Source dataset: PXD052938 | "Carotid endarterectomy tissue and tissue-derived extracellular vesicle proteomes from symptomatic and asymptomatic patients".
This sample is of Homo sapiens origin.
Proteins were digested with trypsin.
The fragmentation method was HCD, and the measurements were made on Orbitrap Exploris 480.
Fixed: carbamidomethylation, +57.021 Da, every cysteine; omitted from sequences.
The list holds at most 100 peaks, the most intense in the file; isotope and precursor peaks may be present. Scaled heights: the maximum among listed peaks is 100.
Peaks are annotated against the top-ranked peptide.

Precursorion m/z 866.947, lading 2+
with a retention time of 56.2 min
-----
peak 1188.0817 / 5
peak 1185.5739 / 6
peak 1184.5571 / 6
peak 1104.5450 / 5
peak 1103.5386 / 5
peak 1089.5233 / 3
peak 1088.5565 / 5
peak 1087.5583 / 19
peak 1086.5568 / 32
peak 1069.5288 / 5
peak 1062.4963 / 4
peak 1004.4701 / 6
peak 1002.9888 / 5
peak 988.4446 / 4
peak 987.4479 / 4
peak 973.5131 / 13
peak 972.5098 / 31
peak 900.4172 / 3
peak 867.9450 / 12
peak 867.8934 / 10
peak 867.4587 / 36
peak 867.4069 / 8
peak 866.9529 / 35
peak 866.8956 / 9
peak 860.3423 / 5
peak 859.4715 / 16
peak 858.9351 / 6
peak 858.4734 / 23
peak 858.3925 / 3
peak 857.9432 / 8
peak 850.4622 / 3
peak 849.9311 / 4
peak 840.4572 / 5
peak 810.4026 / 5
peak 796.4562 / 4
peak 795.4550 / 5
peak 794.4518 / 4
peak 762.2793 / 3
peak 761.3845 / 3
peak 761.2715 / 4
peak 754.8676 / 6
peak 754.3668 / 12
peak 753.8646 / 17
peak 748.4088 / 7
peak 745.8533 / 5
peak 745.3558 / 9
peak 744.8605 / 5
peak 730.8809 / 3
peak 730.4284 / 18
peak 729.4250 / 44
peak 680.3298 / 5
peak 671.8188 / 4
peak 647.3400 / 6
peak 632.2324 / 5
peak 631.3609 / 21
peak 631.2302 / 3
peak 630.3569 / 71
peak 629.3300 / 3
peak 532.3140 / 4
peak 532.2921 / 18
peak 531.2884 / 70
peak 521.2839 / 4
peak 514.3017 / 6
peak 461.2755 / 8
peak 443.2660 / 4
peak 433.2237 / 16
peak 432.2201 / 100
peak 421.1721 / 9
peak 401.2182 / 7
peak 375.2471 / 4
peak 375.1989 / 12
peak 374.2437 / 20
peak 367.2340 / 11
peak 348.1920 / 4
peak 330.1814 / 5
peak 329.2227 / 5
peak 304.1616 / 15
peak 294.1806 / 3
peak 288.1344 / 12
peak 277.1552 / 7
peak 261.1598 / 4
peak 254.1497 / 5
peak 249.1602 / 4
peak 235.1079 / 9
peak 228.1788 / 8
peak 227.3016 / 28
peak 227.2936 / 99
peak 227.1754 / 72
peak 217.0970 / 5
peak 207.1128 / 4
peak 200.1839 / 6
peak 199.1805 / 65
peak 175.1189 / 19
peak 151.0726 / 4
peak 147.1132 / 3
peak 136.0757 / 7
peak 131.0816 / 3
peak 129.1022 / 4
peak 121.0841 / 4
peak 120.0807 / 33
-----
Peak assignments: 175.1189 is y1 +R | 304.1616 is y2 +E | 375.1989 is y3 +A | 432.2201 is y4 +G | 531.2884 is y5 +V | 630.3569 is y6 +V | 729.4250 is y7 +V | 858.4734 is y8 +E | 972.5098 is y9 +N | 1086.5568 is y10 +N | 680.3298 is y13^2 +SAD | 753.8646 is y14^2 +F | 810.4026 is y15^2 +L | 227.1754 is b2 +LL | 374.2437 is b3 +F | 461.2755 is b4 +S | 532.3140 is b5 +A | 647.3400 is b6 +D | 761.3845 is b7 +N | 1004.4701 is b9 +NE | 1103.5386 is b10 +V | 840.4572 is y8-18 | 1069.5288 is y10-17 | 1184.5571 is y11-17 | 671.8188 is y13-17^2 | 744.8605 is y14-18^2 | 745.3558 is y14-17^2 | 443.2660 is b4-18 | 514.3017 is b5-18 | 629.3300 is b6-18 | 858.3925 is b8-17 | 987.4479 is b9-17 | 1185.5739 is b11-17 | 199.1805 is a2 | 857.9432 is p-18^2 | 866.9529 is p^2 | 207.1128 is int(FS-28) | 217.0970 is int(FS-18) | 235.1079 is int(FS) | 261.1598 is int(LF) | 330.1814 is int(LFS-18) | 348.1920 is int(LFS) | 421.1721 is int(FSAD) | 120.0807 is immonium F | 121.0841 is immonium F+i | 200.1839 is a2+i | 228.1788 is b2+i | 375.2471 is b3+i | 433.2237 is y4+i | 532.2921 is y5+i | 631.3609 is y6+i | 730.4284 is y7+i | 745.8533 is y14-17^2+i | 754.3668 is y14^2+i | 754.8676 is y14^2+2i | 859.4715 is y8+i | 867.4587 is p^2+i | 973.5131 is y9+i | 988.4446 is b9-17+i | 1087.5583 is y10+i | 1088.5565 is y10+2i | 1104.5450 is b10+i
Best hit: LLFSADNNEVVVGAER (confidence 0.99)
Modified residues: none; Molecular formula: C75H121N21O26; Theoretical neutral mass: 1731.8792 Da; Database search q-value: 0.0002; Organism: Homo sapiens